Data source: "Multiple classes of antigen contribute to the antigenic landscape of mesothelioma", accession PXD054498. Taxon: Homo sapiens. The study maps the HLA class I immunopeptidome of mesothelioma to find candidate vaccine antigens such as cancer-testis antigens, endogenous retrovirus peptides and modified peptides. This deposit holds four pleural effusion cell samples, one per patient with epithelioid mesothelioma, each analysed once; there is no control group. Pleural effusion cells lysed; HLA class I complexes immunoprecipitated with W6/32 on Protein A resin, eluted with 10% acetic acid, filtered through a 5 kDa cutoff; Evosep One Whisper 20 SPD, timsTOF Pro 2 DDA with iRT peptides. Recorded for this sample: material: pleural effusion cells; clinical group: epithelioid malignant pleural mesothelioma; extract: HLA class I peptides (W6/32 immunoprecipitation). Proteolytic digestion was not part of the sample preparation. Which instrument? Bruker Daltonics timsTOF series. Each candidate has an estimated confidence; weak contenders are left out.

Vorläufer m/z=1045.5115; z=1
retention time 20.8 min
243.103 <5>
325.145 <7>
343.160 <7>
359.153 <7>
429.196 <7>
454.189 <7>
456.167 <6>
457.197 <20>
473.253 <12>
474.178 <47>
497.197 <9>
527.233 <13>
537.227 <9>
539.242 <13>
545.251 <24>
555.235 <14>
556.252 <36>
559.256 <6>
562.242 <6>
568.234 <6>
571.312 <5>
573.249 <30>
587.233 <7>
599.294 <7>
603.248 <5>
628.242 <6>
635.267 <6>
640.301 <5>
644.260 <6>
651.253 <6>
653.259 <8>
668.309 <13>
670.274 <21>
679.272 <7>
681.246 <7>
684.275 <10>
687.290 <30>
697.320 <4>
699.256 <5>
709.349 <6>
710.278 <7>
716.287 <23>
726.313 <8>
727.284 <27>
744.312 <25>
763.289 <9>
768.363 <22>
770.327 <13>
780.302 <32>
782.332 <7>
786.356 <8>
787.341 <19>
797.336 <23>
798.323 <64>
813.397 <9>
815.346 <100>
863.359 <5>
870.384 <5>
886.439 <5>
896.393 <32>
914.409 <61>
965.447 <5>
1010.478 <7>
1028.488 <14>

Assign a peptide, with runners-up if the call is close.
1. TEQDVNGAVL, probability 0.99

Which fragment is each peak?
- 243.10: int(NGA)
- 343.16: int(QDV)
- 359.15: b3+
- 457.20: int(QDVN)
- 474.18: b4+
- 545.25: a5+
- 555.24: b5-H2O+
- 573.25: b5+
- 670.27: b6-NH3+
- 687.29: b6+
- 727.28: b7-NH3+
- 744.31: b7+
- 787.34: a8+
- 797.34: b8-H2O+
- 798.32: b8-NH3+
- 815.35: b8+
- 896.39: b9-H2O+
- 914.41: b9+
- 1028.49: p-NH3+